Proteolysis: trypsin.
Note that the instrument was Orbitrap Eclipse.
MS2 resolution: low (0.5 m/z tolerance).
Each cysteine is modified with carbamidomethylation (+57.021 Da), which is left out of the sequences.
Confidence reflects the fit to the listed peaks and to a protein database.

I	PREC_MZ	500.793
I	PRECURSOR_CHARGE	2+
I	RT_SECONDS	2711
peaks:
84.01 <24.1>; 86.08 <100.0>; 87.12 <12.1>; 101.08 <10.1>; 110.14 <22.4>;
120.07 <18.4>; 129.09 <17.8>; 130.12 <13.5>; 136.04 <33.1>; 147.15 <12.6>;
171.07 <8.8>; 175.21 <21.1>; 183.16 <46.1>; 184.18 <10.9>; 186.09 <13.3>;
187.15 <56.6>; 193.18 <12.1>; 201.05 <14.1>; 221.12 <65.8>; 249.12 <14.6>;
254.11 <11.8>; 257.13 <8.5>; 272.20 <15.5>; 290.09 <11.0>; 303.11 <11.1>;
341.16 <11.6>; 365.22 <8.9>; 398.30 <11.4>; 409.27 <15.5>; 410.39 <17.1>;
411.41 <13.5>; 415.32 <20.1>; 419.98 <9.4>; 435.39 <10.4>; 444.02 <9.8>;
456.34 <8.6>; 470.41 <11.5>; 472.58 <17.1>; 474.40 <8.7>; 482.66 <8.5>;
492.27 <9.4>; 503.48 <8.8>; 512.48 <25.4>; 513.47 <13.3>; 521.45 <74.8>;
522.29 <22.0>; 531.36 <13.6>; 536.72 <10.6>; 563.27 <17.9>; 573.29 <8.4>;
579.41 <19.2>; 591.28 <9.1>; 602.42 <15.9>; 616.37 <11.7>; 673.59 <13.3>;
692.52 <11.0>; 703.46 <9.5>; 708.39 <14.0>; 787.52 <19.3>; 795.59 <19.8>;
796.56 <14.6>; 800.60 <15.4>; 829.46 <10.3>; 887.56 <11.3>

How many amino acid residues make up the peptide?
Number of residues: 9.

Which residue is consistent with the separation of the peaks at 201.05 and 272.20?
For a gap of 71.15, the match is alanine (A), with residue mass 71.04.

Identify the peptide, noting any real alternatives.
LSALQEALR (prob. 99%)

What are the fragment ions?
{"183.16": "b2-H2O", "175.21": "y1", "272.20": "b3", "800.60": "y7", "201.05": "b2", "254.11": "b3-H2O", "616.37": "y5", "887.56": "y8"}

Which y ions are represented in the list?
y1, y5, y7 and y8.

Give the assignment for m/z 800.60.
At m/z 800.60 the ion is y7, which denotes the last 7 residues (ALQEALR), charge 1+.

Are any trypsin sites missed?
No site was missed.